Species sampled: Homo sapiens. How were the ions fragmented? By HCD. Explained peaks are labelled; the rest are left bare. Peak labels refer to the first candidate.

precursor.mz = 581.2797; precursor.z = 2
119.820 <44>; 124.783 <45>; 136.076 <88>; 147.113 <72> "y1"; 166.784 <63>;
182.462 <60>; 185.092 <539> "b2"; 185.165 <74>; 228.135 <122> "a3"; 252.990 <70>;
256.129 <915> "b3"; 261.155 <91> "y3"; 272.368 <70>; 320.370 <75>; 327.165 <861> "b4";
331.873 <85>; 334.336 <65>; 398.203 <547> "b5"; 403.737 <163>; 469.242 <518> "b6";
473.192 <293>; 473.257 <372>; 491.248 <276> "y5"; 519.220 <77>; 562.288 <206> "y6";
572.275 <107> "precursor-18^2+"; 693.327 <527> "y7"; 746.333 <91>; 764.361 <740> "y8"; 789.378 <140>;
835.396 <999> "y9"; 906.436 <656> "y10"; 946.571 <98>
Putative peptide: (ac)-AAAAAAMATEGGK
Confidence: 0.99
Other candidates: none
Modifications: acetylation on the N-terminus | Molecular formula: C47H80N14O18S | Calculated monoisotopic mass: 1160.5496 Da | Mass error: -4.1 ppm | Intensity explained: 78% | Bond coverage: 9 of 12 | Source protein: Transcription factor Sp4 (SP4, Q02446) | Species: Homo sapiens | Measured neutral mass: 1160.545 Da | Residues the ladder does not order: A1-A2, T9-E10